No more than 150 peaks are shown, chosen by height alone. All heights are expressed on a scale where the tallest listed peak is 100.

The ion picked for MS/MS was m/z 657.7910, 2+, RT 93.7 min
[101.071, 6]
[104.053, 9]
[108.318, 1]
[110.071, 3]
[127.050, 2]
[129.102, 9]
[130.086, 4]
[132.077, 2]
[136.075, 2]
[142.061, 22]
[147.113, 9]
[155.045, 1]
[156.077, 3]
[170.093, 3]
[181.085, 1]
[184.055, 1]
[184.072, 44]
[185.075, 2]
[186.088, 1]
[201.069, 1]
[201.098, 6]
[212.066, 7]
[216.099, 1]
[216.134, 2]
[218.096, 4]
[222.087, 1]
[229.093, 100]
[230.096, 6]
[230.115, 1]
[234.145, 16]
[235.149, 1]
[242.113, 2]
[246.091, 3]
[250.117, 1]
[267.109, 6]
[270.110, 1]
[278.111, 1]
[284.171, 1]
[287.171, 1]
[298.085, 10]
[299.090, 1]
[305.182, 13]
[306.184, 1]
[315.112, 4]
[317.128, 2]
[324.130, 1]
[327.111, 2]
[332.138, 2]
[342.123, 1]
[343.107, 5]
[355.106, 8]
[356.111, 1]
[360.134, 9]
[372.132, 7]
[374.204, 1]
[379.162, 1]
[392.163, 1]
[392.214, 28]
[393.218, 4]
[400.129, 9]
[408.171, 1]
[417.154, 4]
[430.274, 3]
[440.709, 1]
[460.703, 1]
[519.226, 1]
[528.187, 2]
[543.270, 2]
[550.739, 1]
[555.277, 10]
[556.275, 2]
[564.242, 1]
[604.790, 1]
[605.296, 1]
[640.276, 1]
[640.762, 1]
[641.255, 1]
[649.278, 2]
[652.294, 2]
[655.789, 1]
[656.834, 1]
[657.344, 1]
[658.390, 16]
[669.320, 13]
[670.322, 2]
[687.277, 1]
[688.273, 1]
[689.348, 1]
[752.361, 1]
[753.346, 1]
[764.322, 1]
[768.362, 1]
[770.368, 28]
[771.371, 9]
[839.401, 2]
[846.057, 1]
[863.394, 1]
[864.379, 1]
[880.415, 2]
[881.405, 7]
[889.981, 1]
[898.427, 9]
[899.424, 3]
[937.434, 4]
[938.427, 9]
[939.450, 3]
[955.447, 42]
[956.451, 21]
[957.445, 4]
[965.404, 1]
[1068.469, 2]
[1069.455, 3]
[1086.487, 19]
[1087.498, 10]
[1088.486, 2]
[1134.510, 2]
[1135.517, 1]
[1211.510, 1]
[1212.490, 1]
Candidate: no confident match

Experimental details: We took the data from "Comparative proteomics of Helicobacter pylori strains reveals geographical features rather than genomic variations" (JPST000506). Experimental condition: organism: Helicobacter pylori. Digestion: trypsin.